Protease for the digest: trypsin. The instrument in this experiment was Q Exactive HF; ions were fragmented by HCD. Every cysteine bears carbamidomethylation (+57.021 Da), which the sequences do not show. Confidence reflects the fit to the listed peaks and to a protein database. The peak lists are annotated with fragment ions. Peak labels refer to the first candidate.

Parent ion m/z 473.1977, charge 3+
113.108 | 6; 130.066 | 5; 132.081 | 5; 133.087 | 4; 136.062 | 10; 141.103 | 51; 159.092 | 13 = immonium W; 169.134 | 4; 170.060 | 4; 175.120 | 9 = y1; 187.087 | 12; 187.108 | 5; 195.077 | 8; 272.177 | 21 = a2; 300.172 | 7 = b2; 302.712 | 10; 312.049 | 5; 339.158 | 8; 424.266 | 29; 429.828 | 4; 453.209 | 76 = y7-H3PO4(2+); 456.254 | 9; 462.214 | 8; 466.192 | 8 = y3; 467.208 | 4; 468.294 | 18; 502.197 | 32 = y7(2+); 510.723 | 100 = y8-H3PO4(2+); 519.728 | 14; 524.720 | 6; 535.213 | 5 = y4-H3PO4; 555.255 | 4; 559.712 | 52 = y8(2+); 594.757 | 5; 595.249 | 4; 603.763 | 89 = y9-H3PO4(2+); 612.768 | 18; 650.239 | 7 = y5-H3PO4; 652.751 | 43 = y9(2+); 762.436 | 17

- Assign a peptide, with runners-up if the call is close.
  LWDVRDS[Phospho]MCR [firm]

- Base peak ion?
  What appears at m/z 510.723 is y8-H3PO4(2+), namely the last 8 residues (DVRDSMCR), charge 2+ after loss of phosphoric acid.